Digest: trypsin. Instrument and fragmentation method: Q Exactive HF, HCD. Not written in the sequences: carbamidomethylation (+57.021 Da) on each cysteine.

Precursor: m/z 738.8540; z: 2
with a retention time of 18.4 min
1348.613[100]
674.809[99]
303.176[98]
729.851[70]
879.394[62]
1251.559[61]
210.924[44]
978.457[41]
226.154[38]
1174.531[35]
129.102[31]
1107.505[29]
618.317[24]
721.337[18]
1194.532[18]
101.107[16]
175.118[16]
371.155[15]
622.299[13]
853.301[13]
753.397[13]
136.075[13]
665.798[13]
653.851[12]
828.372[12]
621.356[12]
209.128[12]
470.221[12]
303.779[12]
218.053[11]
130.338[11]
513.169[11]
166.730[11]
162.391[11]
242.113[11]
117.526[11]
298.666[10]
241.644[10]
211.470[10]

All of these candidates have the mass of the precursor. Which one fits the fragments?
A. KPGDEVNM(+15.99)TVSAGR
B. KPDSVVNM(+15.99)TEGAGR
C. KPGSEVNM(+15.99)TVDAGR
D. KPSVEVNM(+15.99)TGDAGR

The peptide is KPGSEVNM(+15.99)TVDAGR (C). Tally of matched b and y ions: 8 for A, 7 for B, 12 for C and 7 for D.

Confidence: 99%
Matched peaks:
175.118 → y1
303.176 → y3
618.317 → y6
879.394 → y8
978.457 → y9
1107.505 → y10
1194.532 → y11
1251.559 → y12
1348.613 → y13
674.809 → y13^2+
226.154 → b2
1174.531 → b11
665.798 → y13-H2O^2+
209.128 → b2-NH3
101.107 → a1
729.851 → precursor-H2O^2+
242.113 → internal PGS
371.155 → internal PGSE
470.221 → internal PGSEV